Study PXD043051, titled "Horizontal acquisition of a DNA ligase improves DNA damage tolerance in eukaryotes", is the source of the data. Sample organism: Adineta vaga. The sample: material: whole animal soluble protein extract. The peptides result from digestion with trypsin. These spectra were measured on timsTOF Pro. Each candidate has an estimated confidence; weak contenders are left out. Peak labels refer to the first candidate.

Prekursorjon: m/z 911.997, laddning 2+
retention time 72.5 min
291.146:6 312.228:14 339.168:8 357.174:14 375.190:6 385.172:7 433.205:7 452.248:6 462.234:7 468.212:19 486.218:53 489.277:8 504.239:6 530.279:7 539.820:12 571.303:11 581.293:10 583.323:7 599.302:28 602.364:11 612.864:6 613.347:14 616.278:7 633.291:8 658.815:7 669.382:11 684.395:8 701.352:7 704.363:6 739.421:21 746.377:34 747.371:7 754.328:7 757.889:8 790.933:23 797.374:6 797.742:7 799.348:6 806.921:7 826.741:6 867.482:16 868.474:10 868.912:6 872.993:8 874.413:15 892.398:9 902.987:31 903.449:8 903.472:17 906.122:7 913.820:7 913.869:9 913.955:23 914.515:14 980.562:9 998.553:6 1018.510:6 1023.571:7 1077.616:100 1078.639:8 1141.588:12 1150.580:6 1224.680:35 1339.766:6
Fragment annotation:
489.277,y4
602.364,y5 +L
739.421,y6 +H
867.482,y7 +Q
980.562,y8 +L
1077.616,y9 +P
1224.680,y10 +F
669.382,y11(2+) +I
790.933,y13(2+) +NE
357.174,b3 +ELN
486.218,b4 +E
599.302,b5 +I
746.377,b6 +F
339.168,b3-18
468.212,b4-18
581.293,b5-18
902.987,precursor-18(2+)
903.472,precursor-17(2+)
Sequence: ELNEIFPLQHLNSLR 99%
Modified residues: none
Bonds covered: 10 of 14
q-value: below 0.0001
Order not shown by the fragments: E1-L2, N12-R15